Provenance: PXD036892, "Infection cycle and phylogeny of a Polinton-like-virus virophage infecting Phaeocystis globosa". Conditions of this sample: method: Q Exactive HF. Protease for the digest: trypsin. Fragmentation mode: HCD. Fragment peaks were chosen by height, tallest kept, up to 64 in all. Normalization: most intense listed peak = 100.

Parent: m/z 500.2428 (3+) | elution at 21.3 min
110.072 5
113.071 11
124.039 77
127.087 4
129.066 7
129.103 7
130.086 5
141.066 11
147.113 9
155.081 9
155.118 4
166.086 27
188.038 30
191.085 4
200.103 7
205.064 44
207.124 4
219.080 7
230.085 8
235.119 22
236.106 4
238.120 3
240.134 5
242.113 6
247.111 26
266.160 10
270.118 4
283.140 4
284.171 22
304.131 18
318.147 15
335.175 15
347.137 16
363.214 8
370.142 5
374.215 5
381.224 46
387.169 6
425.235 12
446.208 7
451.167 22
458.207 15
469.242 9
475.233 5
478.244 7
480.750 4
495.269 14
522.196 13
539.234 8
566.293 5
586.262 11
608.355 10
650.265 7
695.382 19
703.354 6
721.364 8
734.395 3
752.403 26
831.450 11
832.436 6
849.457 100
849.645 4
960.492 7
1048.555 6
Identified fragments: 147.113 (y1); 284.171 (y2); 381.224 (y3); 495.269 (y4); 608.355 (y5); 695.382 (y6); 752.403 (y7); 849.457 (y8); 425.235 (y8^2+); 1048.555 (y10); 205.064 (b2); 304.131 (b3); 451.167 (b4); 522.196 (b5); 650.265 (b6); 129.103 (y1-H2O); 130.086 (y1-NH3); 266.160 (y2-H2O); 363.214 (y3-H2O); 478.244 (y4-NH3); 734.395 (y7-H2O); 831.450 (y8-H2O); 832.436 (y8-NH3); 960.492 (y9-NH3); 480.750 (y9-NH3^2+); 141.066 (b2-CH4SO); 240.134 (b3-CH4SO); 387.169 (b4-CH4SO); 458.207 (b5-CH4SO); 586.262 (b6-CH4SO); 127.087 (internal-PG-CO); 155.081 (internal-PG); 191.085 (internal-M(ox)A-CO); 200.103 (internal-AQ); 207.124 (internal-PH-CO); 219.080 (internal-M(ox)A); 235.119 (internal-PH); 242.113 (internal-PGS); 247.111 (internal-M(ox)V); 283.140 (internal-QPG); 318.147 (internal-VM(ox)A); 347.137 (internal-M(ox)AQ); 446.208 (internal-VM(ox)AQ); 469.242 (internal-PGSIN); 566.293 (internal-PGSINP); 110.072 (H immonium)
Hits:
1. GM(ox)VM(ox)AQPGSINPHK, near certain, 98%
Mods: oxidation on M2 and oxidation on M4
Monoisotopic mass: 1497.7068 Da
Share of listed intensity explained: 73%
Bond coverage: 12 of 13
Source protein: Elongation factor Tu, chloroplastic (tufA, A0A891ZQZ2)
Observed mass: 1497.707 Da